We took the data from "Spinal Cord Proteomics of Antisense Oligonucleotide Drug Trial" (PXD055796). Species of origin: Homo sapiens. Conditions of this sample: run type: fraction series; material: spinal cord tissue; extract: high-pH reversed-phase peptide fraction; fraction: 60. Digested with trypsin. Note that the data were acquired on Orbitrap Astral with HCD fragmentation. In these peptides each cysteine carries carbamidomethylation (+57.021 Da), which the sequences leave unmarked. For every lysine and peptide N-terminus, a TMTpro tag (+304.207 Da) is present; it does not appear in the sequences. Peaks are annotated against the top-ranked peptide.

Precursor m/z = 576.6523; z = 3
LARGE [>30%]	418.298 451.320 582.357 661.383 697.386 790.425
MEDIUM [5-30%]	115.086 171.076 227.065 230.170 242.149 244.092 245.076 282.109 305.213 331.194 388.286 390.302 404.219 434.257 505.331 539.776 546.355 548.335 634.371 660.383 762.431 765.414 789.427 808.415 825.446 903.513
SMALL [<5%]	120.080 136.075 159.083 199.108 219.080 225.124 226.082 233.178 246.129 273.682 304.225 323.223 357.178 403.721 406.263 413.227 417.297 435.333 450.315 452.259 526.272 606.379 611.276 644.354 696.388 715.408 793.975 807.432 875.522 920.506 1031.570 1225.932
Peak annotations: y3 at 413.227, y6 at 697.386, y7 at 825.446, b1 at 434.257, b3 at 661.383, b4 at 790.425, b5 at 903.513, b6 at 1031.570, y7-H2O at 807.432, y7-NH3 at 808.415, y7-H2O 2+ at 404.219, b3-NH3 at 644.354, a1 at 406.263, a4 at 762.431, a5 at 875.522, int LQ at 242.149, int NLE at 357.178, tag ion at 305.213
Match: ENLELQARGTHR (confidence 0.99)
Modifications: only the fixed ones
Molecular formula: C66[13C]7H123N23[15N]2O23
Share of listed intensity explained: 48%
Stretches of unproven order: N2-L3, A7-G9, T10-R12